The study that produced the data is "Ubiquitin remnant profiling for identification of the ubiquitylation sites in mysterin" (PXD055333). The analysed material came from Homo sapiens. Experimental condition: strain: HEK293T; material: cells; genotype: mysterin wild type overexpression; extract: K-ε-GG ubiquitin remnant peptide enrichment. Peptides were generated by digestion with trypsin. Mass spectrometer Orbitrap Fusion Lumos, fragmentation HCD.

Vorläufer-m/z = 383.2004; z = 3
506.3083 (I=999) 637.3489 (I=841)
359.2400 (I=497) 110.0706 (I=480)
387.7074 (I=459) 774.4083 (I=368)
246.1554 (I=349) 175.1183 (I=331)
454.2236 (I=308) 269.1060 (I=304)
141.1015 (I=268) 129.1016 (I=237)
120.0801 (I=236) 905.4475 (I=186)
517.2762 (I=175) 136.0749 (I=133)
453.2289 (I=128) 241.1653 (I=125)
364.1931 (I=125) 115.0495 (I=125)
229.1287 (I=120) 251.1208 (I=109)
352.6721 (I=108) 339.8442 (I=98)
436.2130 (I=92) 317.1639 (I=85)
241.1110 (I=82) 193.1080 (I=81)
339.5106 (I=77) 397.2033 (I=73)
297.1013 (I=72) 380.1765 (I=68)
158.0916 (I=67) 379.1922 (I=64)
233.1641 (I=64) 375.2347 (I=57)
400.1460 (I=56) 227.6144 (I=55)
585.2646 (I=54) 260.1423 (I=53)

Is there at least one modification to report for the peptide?
Yes, the peptide is modified: a diglycine remnant of ubiquitin on K1.

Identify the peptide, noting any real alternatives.
K[+114.0429]MHMFIAR, near certain

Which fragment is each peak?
{"y4": 506.3083, "y5": 637.3489, "y3": 359.2400, "imm(H)": 110.0706, "y6^2": 387.7074, "y6": 774.4083, "y2": 246.1554, "y1": 175.1183, "internal MH": 269.1060, "imm(F)": 120.0801, "y7": 905.4475, "y7^2": 453.2289, "y2-17": 229.1287, "internal MH-28": 241.1110, "y1-17": 158.0916, "y6-17^2": 379.1922, "internal MHM": 400.1460}